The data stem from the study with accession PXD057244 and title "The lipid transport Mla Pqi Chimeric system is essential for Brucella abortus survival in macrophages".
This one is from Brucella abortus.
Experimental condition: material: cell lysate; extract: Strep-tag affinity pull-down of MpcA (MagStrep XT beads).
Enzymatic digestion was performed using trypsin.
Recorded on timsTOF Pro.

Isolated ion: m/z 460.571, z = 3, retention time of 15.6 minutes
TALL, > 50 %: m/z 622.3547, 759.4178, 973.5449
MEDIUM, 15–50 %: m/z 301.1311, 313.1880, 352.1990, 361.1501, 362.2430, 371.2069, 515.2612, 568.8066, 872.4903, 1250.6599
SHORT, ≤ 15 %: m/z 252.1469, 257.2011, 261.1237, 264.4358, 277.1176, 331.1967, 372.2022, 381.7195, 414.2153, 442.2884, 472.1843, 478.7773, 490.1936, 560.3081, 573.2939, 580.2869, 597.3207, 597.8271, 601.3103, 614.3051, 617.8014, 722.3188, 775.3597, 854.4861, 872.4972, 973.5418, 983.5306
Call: EGGYTIHYPSKK
Probability correct: 99%
Molecular formula: C63H94N16O19 | Intensity explained: 69% | Bond coverage: 8 of 11 | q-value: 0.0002 | Observed mass: 1378.691 Da
Labelled peaks: y3 (362.2430), y5 (622.3547), y6 (759.4178), y7 (872.4972), y8 (973.5449), y9(2+) (568.8066), y10(2+) (597.3207), y11 (1250.6599), y6-H2O(2+) (371.2069), y7-H2O (854.4861), b5-H2O (490.1936), YP internal (261.1237), HY internal (301.1311), PSK internal (313.1880), TIH internal (352.1990), IHY internal (414.2153), YTIH internal (515.2612), y10(2+) isotope (597.8271)